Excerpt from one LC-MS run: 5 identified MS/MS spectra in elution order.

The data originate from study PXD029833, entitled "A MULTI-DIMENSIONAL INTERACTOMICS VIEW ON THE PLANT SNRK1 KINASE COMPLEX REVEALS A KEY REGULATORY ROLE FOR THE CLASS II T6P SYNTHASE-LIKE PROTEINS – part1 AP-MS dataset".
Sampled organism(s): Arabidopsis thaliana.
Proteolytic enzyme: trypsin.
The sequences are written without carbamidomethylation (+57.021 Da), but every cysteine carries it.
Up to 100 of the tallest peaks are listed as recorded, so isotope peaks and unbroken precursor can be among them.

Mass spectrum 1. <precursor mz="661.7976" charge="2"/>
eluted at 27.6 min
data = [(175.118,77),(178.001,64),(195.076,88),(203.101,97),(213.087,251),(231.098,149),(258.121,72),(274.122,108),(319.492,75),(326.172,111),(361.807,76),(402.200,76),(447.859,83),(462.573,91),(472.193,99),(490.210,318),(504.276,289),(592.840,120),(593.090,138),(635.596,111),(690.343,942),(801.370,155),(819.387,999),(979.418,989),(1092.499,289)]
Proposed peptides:
* ETLCEGESLER [99%]
Elemental formula: C52H87N15O23S
Bonds covered: 6 of 10
Identified fragments:
m/z 819.387: y7
m/z 979.418: y8
m/z 690.343: y6
m/z 490.210: y8(2+)
m/z 504.276: y4
m/z 1092.499: y9
m/z 213.087: b2-18
m/z 801.370: y7-18
m/z 231.098: b2
m/z 326.172: b3-18
m/z 274.122: int. LC
m/z 203.101: a2
m/z 175.118: y1

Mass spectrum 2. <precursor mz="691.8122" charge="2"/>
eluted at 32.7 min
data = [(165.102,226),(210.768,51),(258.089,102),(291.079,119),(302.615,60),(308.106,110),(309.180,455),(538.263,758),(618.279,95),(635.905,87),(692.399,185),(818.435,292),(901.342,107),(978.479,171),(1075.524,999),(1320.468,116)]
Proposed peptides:
* FCPCGGSIVETR [90%]
Elemental formula: C57H91N17O19S2
Bonds covered: 3 of 11
Identified fragments:
m/z 1075.524: y10
m/z 538.263: y10(2+)
m/z 818.435: y8
m/z 308.106: b2
m/z 258.089: int. CP
m/z 618.279: y11(2+)

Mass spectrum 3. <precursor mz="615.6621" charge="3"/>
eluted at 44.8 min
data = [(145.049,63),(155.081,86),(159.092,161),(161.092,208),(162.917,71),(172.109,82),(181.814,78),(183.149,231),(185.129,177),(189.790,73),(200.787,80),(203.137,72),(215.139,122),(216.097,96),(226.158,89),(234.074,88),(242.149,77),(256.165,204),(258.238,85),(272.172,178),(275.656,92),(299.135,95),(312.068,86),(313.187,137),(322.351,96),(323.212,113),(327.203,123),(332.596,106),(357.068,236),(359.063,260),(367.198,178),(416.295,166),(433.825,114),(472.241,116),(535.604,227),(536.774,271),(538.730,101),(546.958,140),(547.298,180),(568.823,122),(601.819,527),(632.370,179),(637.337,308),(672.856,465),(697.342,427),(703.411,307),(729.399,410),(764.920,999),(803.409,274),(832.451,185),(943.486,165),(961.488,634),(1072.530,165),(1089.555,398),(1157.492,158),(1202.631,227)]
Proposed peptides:
* TSQALAALQEEASELRK [99%]
Elemental formula: C77H133N23O29
Bonds covered: 11 of 16
Identified fragments:
m/z 764.920: y14(2+)
m/z 961.488: y8
m/z 601.819: y10(2+)
m/z 672.856: y12(2+)
m/z 729.399: y13(2+)
m/z 1089.555: y9
m/z 637.337: y11(2+)
m/z 703.411: y6
m/z 1202.631: y10
m/z 161.092: a2
m/z 256.165: int. ALA
m/z 832.451: y7
m/z 632.370: y5
m/z 185.129: int. AL
m/z 416.295: y3
m/z 1072.530: y9-17
m/z 943.486: y8-18
m/z 313.187: int. QAL
m/z 327.203: int. ALAA
m/z 472.241: y8-18(2+)
m/z 216.097: int. SQ
m/z 299.135: b3-18
m/z 242.149: int. LQ

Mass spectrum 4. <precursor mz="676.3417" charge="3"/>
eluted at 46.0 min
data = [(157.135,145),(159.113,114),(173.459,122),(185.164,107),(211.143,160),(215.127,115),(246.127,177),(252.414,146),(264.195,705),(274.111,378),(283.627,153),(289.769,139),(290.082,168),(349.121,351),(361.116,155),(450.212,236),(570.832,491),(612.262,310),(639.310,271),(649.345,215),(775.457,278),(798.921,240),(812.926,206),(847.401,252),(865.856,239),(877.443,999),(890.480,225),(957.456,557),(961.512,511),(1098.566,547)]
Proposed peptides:
* ICEAVENLHADLLVMGSR [90%]
Elemental formula: C85H143N25O28S2
Bonds covered: 8 of 17
Identified fragments:
m/z 877.443: y16(2+)
m/z 957.456: y17(2+)
m/z 1098.566: y10
m/z 961.512: y9
m/z 775.457: y7
m/z 450.212: y4
m/z 890.480: y8
m/z 812.926: y15(2+)
m/z 246.127: a2
m/z 290.082: int. CE
m/z 361.116: int. CEA

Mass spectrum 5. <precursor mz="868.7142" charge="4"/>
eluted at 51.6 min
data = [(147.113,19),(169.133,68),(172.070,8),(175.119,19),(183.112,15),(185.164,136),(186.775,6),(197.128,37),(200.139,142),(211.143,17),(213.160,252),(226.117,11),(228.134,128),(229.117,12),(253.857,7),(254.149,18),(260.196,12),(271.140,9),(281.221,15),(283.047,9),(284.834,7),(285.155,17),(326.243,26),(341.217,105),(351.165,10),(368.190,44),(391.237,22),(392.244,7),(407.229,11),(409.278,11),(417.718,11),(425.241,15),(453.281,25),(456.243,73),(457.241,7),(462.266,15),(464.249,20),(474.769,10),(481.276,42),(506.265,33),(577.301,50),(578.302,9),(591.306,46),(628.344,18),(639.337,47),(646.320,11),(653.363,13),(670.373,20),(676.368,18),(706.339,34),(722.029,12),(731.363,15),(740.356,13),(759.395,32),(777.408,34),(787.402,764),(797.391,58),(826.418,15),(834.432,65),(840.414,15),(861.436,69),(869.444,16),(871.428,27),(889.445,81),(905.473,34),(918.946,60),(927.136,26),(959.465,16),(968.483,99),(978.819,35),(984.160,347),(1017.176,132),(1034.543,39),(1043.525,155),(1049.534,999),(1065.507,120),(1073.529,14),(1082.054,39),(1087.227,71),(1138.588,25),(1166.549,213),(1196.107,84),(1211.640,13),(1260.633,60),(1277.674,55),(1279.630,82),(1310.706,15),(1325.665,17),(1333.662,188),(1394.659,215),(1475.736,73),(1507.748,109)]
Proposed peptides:
* LVIPVGNIFQDLQVVDKNSDGSVSIKDETSVR [99%]
Elemental formula: C151H251N41O52
Bonds covered: 22 of 31
Identified fragments:
m/z 1049.534: y29(3+)
m/z 787.402: y29(4+)
m/z 984.160: y27(3+)
m/z 213.160: b2
m/z 1333.662: y24(2+)
m/z 200.139: int. NI-28
m/z 185.164: a2
m/z 1017.176: y28(3+)
m/z 228.134: int. NI
m/z 341.217: int. LQV
m/z 968.483: y18(2+)
m/z 1196.107: y22(2+)
m/z 889.445: y24(3+)
m/z 1475.736: y27(2+)
m/z 456.243: int. DLQV
m/z 1087.227: y30(3+)
m/z 861.436: y16(2+)
m/z 169.133: int. PV-28
m/z 834.432: y7
m/z 918.946: y17(2+)
m/z 1260.633: y12-17
m/z 797.391: y15(2+)
m/z 1277.674: y12
m/z 639.337: y12(2+)
m/z 591.306: y5
m/z 368.190: int. PVGN
m/z 481.276: int. PVGNI
m/z 1082.054: y20(2+)
m/z 1034.543: y9
m/z 197.128: int. PV
m/z 706.339: y6
m/z 759.395: y21(3+)
m/z 927.136: y25(3+)
m/z 326.243: b3
m/z 1138.588: y21(2+)
m/z 175.119: y1
m/z 254.149: int. PVG
m/z 628.344: int. PVGNIF
m/z 285.155: int. GNI
m/z 211.143: int. IP
m/z 959.465: y18-18(2+)
m/z 731.363: y14-18(2+)
m/z 462.266: y4
m/z 840.414: y23(3+)
m/z 1310.706: b25-18(2+)
m/z 1073.529: y20-17(2+)
m/z 740.356: y14(2+)
m/z 229.117: int. DL
m/z 417.718: y7(2+)
m/z 409.278: int. VIPV
m/z 271.140: int. VGN
m/z 172.070: int. GN
m/z 457.241: int. VDKN